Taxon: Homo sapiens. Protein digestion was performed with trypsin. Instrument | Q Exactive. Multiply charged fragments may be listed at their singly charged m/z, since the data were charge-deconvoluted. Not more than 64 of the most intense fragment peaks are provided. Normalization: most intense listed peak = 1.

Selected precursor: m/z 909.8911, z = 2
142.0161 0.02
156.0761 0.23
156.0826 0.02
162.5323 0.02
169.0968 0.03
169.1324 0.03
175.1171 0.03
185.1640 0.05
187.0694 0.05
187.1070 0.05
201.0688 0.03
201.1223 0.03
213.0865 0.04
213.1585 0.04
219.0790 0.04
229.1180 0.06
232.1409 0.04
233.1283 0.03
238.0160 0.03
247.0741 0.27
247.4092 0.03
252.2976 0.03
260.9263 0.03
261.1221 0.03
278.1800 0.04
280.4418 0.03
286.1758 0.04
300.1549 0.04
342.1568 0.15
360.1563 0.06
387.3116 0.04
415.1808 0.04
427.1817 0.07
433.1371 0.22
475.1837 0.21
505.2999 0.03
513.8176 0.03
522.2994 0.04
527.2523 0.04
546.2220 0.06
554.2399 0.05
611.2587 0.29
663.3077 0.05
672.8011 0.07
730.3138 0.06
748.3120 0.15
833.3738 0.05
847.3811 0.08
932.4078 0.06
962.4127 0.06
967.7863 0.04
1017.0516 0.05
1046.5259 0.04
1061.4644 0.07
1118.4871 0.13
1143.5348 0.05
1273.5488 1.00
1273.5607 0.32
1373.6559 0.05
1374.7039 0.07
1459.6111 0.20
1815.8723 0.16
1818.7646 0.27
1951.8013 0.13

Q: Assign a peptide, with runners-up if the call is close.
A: MDIDAPDVDVHGPDWH [0.99]

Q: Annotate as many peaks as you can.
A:
| m/z | ion |
|---|---|
| 156.0761 | y1 |
| 219.0790 | a2 |
| 247.0741 | b2 |
| 300.1549 | internal-IDA |
| 342.1568 | y2 |
| 360.1563 | b3 |
| 415.1808 | internal-DIDA |
| 427.1817 | internal-PDVD |
| 475.1837 | b4 |
| 546.2220 | b5 |
| 554.2399 | y4 |
| 611.2587 | y5 |
| 663.3077 | internal-PDVDVH |
| 672.8011 | y12^2 |
| 730.3138 | y13^2 |
| 748.3120 | y6 |
| 847.3811 | y7 |
| 962.4127 | y8 |
| 1061.4644 | y9 |
| 1273.5607 | y11 |
| 1459.6111 | y13 |
| 1818.7646 | prec |

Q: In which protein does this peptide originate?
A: Neuroblast differentiation-associated protein AHNAK (AHNAK, Q09666), residues 2030 to 2045.

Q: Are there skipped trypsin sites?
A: No.